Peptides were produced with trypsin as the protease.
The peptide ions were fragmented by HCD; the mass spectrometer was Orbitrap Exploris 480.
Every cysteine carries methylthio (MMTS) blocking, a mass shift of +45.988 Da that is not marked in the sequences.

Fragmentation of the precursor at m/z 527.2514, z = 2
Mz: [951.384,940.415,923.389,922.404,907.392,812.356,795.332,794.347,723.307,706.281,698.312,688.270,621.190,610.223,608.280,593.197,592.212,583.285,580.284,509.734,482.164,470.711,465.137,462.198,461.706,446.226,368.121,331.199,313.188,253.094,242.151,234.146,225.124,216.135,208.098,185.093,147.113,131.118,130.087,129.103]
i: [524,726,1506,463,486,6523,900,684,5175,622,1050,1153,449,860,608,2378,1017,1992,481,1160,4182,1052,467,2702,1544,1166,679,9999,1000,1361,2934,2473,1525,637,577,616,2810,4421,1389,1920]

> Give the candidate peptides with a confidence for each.
LQNDHDPSK
Confidence: 0.99
Other contenders: -

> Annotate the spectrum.
m/z 147.11: y1
m/z 234.15: y2
m/z 331.20: y3
m/z 446.23: y4
m/z 583.29: y5
m/z 698.31: y6
m/z 812.36: y7
m/z 940.42: y8
m/z 470.71: y8^2+
m/z 242.15: b2
m/z 608.28: b5
m/z 723.31: b6
m/z 907.39: b8
m/z 129.10: y1-H2O
m/z 130.09: y1-NH3
m/z 216.14: y2-H2O
m/z 313.19: y3-H2O
m/z 794.35: y7-H2O
m/z 795.33: y7-NH3
m/z 922.40: y8-H2O
m/z 923.39: y8-NH3
m/z 461.71: y8-H2O^2+
m/z 462.20: y8-NH3^2+
m/z 225.12: b2-NH3
m/z 706.28: b6-NH3
m/z 580.28: a5
m/z 185.09: int PS
m/z 253.09: int DH
m/z 368.12: int DHD
m/z 482.16: int NDHD

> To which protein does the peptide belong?
Acetyl-CoA carboxylase 1 (ACC1, Q38970), residues 670 to 678 (shared; other genes: 8).